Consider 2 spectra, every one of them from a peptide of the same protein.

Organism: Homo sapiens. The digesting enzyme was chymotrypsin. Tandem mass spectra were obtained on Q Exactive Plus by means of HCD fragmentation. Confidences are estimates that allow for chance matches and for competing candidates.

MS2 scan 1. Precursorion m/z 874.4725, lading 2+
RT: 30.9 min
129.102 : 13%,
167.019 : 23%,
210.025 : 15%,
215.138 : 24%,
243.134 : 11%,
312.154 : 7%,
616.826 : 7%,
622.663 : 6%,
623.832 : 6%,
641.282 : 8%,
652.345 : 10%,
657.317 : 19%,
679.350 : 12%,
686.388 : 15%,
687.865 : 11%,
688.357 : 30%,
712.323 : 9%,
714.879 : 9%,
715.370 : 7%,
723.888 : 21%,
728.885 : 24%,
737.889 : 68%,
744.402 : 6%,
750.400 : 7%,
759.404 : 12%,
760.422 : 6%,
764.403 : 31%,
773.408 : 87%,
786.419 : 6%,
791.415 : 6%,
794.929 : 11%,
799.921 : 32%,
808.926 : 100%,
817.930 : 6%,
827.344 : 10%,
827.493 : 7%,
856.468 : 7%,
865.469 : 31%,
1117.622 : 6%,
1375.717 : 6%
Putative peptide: ELSSSKKKTQEEVAAL (prob. 0.99)
Annotation:
129.102 : 13% = ?,
167.019 : 23% = ?,
210.025 : 15% = ?,
215.138 : 24% = a2,
243.134 : 11% = b2,
312.154 : 7% = b3-H2O,
616.826 : 7% = ?,
622.663 : 6% = ?,
623.832 : 6% = b11++,
641.282 : 8% = ?,
652.345 : 10% = ?,
657.317 : 19% = ?,
679.350 : 12% = b12-H2O++,
686.388 : 15% = ?,
687.865 : 11% = ?,
688.357 : 30% = b12++,
712.323 : 9% = ?,
714.879 : 9% = ?,
715.370 : 7% = ?,
723.888 : 21% = ?,
728.885 : 24% = b13-H2O++,
737.889 : 68% = b13++,
744.402 : 6% = y14-H2O++,
750.400 : 7% = ?,
759.404 : 12% = ?,
760.422 : 6% = b7,
764.403 : 31% = b14-H2O++,
773.408 : 87% = b14++,
786.419 : 6% = ?,
791.415 : 6% = ?,
794.929 : 11% = ?,
799.921 : 32% = b15-H2O++,
808.926 : 100% = b15++,
817.930 : 6% = ?,
827.344 : 10% = ?,
827.493 : 7% = ?,
856.468 : 7% = ?,
865.469 : 31% = precursor-H2O++,
1117.622 : 6% = b10,
1375.717 : 6% = b12

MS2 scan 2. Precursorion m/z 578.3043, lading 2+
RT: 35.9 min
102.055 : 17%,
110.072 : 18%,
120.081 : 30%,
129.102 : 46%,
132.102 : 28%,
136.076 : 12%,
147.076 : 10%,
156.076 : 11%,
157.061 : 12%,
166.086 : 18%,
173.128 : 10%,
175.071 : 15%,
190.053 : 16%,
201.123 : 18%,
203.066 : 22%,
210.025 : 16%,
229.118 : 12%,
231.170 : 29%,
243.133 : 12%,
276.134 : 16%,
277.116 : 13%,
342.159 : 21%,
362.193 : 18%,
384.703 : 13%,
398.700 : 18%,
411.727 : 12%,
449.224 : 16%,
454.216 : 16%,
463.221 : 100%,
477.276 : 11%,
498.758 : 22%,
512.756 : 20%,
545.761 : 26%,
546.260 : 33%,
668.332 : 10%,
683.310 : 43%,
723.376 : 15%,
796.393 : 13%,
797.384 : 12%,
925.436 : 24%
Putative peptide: SDSKQHIEVL (prob. 0.99)
Annotation:
102.055 : 17% = imm E,
110.072 : 18% = imm H,
120.081 : 30% = ?,
129.102 : 46% = ?,
132.102 : 28% = y1,
136.076 : 12% = ?,
147.076 : 10% = ?,
156.076 : 11% = ?,
157.061 : 12% = ?,
166.086 : 18% = ?,
173.128 : 10% = ?,
175.071 : 15% = a2,
190.053 : 16% = ?,
201.123 : 18% = internal-EV-CO,
203.066 : 22% = b2,
210.025 : 16% = ?,
229.118 : 12% = internal-EV,
231.170 : 29% = y2,
243.133 : 12% = internal-IE,
276.134 : 16% = ?,
277.116 : 13% = ?,
342.159 : 21% = b6++,
362.193 : 18% = ?,
384.703 : 13% = ?,
398.700 : 18% = b7++,
411.727 : 12% = ?,
449.224 : 16% = ?,
454.216 : 16% = b8-H2O++,
463.221 : 100% = b8++,
477.276 : 11% = y8++,
498.758 : 22% = ?,
512.756 : 20% = b9++,
545.761 : 26% = ?,
546.260 : 33% = ?,
668.332 : 10% = ?,
683.310 : 43% = b6,
723.376 : 15% = ?,
796.393 : 13% = b7,
797.384 : 12% = ?,
925.436 : 24% = b8

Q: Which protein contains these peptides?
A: ELKS/Rab6-interacting/CAST family member 1 (ERC1, Q8IUD2).

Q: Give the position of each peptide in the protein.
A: SDSKQHIEVL (497-506), ELSSSKKKTQEEVAAL (946-961).

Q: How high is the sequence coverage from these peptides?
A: Of the 1116 residues in the protein, the peptides cover 26, or 2%.